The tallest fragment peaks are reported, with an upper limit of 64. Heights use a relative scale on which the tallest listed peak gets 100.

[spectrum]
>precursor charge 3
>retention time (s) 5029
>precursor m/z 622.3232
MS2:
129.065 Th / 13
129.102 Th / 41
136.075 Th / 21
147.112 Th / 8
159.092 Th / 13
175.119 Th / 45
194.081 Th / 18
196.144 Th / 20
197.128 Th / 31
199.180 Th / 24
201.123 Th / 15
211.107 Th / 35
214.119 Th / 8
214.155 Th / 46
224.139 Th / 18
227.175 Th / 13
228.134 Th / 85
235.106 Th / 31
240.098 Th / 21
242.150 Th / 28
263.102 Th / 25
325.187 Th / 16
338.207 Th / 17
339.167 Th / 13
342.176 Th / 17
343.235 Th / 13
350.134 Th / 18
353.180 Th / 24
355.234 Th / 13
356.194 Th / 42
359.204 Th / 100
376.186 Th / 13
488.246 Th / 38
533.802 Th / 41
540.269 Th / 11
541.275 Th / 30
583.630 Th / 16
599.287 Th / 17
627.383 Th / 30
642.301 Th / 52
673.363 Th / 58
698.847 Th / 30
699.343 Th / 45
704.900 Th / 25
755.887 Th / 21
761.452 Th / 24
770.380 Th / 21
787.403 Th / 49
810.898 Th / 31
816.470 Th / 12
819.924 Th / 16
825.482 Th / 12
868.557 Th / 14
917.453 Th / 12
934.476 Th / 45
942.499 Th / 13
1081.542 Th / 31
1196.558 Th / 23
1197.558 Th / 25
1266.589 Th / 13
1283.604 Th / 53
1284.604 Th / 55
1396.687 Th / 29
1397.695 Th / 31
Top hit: VQQLLSDFFNGKEPSR
Confidence: confident
PTMs: none | Molecular formula: C83H129N23O26 | Calculated mass: 1863.9479 Da | Precursor error: -0.1 ppm | Matched intensity: 68% | Bond coverage: 12 of 15 | Source protein: Heat shock protein 70 (PANT1444_LOCUS8553, A0A7S0HIU1) | Protein's organism: Phaeocystis antarctica | Neutral mass: 1863.948 Da
Assignments:
ion	m/z
y1	175.119
y3	359.204
y4	488.246
y6	673.363
y7	787.403
y8	934.476
y9	1081.542
y9++	541.275
y10	1196.558
y11	1283.604
y11++	642.301
y12	1396.687
y12++	698.847
b2	228.134
b3	356.194
y3-NH3	342.176
y7-NH3	770.380
y8-NH3	917.453
y14-NH3++	810.898
b2-NH3	211.107
b3-NH3	339.167
int LL-CO	199.180
int LS	201.123
int QL-CO	214.155
int LL	227.175
int DF-CO	235.106
int QL	242.150
int DF	263.102
int SDF	350.134
int QLL	355.234
y12++ isotope	699.343
y10 isotope	1197.558
y11 isotope	1284.604
y12 isotope	1397.695

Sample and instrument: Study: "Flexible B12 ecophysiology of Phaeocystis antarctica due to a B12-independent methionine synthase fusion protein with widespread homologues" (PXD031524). Species: Phaeocystis antarctica. Peptides were produced with trypsin as the protease. The instrument in this experiment was Q Exactive.